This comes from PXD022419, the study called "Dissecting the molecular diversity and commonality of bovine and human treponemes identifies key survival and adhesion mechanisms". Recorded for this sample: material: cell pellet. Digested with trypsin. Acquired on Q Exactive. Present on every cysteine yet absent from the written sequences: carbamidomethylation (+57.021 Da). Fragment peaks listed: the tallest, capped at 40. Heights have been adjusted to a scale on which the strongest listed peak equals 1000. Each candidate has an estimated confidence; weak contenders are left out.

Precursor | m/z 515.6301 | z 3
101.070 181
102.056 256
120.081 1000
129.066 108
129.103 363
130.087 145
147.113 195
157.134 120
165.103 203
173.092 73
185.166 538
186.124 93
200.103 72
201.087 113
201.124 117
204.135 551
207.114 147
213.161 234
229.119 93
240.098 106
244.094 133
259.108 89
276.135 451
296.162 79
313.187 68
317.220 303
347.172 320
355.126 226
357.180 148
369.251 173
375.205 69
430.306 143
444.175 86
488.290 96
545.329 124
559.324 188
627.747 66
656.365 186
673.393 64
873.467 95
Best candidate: LVFQALAEQDLLGK
Confidence: 99%
Modifications: none; Chemical formula: C71H117N17O21; Precursor mass error: +4.8 ppm; Explained intensity: 83%; Bonds covered: 10 of 13; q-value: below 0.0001; Protein: Glyceraldehyde-3-phosphate dehydrogenase (gapA, A0A0B7GZA6); Position in protein: 14-27
Interpreted peaks: immonium Q (101.07), immonium E (102.06), immonium F (120.08), y1-H2O (129.10), y1-NH3 (130.09), y1 (147.11), internal AE-CO (173.09), a2 (185.17), y2-H2O (186.12), internal QA (200.10), internal AE (201.09), internal DL-CO (201.12), y2 (204.14), b2 (213.16), internal DL (229.12), internal QD (244.09), internal FQ (276.14), internal QAL (313.19), y3 (317.22), internal FQA (347.17), internal QDL (357.18), internal VFQ (375.21), y4 (430.31), internal AEQD (444.18), b4 (488.29), y5 (545.33), b5 (559.32), y6-NH3 (656.37), y6 (673.39), y8 (873.47)